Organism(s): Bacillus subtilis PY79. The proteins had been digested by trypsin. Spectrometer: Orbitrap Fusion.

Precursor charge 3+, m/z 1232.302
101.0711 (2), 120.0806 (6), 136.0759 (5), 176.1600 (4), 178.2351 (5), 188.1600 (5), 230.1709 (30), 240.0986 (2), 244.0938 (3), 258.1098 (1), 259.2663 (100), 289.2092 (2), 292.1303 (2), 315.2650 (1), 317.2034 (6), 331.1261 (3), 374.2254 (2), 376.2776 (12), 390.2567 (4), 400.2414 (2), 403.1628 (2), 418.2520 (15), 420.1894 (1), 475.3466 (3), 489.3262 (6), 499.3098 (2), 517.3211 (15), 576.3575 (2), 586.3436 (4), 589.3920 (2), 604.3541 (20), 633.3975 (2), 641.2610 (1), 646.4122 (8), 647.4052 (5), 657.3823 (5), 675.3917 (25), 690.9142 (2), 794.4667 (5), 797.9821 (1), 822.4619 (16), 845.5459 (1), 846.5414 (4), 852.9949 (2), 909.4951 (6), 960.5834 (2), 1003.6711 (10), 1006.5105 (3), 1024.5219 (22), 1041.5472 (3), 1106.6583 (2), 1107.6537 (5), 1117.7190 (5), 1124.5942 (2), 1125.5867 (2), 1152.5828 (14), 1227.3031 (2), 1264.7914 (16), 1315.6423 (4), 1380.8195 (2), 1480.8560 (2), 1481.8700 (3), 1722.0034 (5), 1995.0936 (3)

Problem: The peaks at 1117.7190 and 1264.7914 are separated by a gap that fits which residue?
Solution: Here the gap is 147.0724, a match for phenylalanine (F) with its residue mass of 147.0684.

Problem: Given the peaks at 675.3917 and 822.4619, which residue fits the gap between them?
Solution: The distance between the peaks is 147.0702, which fits the residue mass of phenylalanine (F), 147.0684.

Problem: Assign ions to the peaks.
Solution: 376.2776 = y1 +K(tmt); 475.3466 = y2 +V; 589.3920 = y3 +N; 646.4122 = y4 +G; 1003.6711 = y5 +K(tmt); 1117.7190 = y6 +N; 1264.7914 = y7 +F; 1480.8560 = y9 +TD; 1722.0034 = y11 +QL; 1995.0936 = y14 +TGD; 317.2034 = b1 +(tmt)-S; 418.2520 = b2 +T; 517.3211 = b3 +V; 604.3541 = b4 +S; 675.3917 = b5 +A; 822.4619 = b6 +F; 909.4951 = b7 +S; 1024.5219 = b8 +D; 1152.5828 = b9 +Q; 1315.6423 = b10 +Y; 852.9949 = y11-NH3++; 400.2414 = b2-H2O; 499.3098 = b3-H2O; 586.3436 = b4-H2O; 657.3823 = b5-H2O; 1006.5105 = b8-H2O; 289.2092 = a1; 390.2567 = a2; 489.3262 = a3; 576.3575 = a4; 794.4667 = a6; 240.0986 = int. QE-H2O; 244.0938 = int. DQ; 258.1098 = int. QE; 292.1303 = int. QY; 331.1261 = int. SDQ; 420.1894 = int. QYQ; 101.0711 = immonium Q; 120.0806 = immonium F; 136.0759 = immonium Y; 230.1709 = intact tag; 1481.8700 = y9 iso1

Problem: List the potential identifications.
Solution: (tmt)-STVSAFSDQYQQETGDQLTDFNK(tmt)GNVK(tmt)
Posterior probability: 99%

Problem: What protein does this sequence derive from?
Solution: NH(3)-dependent NAD(+) synthetase (nadE, P08164), residues 110 to 136.

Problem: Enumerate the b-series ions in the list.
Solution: b1, b2, b3, b4, b5, b6, b7, b8, b9 and b10.

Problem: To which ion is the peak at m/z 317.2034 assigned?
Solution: m/z 317.2034 represents b1, namely the first residue (S), charge 1+.

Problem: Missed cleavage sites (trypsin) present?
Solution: Cleavage did not occur after K23; the total is 1.